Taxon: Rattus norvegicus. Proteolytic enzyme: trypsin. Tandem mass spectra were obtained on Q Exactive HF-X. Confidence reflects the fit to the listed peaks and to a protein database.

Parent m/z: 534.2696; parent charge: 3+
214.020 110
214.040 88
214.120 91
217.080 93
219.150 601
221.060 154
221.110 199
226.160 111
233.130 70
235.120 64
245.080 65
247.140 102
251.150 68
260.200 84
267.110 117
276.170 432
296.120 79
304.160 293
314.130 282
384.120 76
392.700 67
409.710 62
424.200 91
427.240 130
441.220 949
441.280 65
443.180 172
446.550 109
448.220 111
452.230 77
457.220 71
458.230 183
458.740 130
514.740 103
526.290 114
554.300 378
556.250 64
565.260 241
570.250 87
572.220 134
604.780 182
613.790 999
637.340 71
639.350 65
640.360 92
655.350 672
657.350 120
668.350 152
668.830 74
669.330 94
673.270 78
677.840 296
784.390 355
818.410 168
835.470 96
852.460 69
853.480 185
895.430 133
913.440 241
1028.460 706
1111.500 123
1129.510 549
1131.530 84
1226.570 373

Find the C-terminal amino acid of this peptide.
R, arginine.

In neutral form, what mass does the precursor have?
1599.787 Da, obtained as 3 × (m/z − 1.00728).

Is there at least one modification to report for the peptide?
No reportable modification.

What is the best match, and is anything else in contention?
VFKPTDEETIHER
Posterior probability: 0.99

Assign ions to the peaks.
613.79 (y10^2) | 441.22 (y3) | 1028.46 (y8) | 655.35 (y5) | 219.15 (a2) | 1129.51 (y9) | 276.17 (int FK) | 554.30 (y4) | 1226.57 (y10) | 784.39 (y6) | 677.84 (y11^2) | 304.16 (y2) | 565.26 (y9^2) | 913.44 (y7) | 221.11 (y3^2) | 604.78 (y10-18^2) | 572.22 (int PTDEE) | 895.43 (y7-18) | 1111.50 (y9-18) | 267.11 (int HE) | 448.22 (y7-18^2) | 514.74 (y8^2) | 247.14 (b2) | 669.33 (y11-17^2) | 217.08 (int TD) | 424.20 (y3-17) | 673.27 (int PTDEET) | 668.83 (y11-18^2) | 457.22 (y7^2) | 637.34 (y5-18) | 251.15 (int IH) | 392.70 (y6^2) | 556.25 (y9-18^2)

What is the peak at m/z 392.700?
The signal at m/z 392.700 corresponds to y6^2, namely the last 6 residues (ETIHER), charge 2+.

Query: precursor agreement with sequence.
Calc. m/z 534.2704, error -1.4 ppm.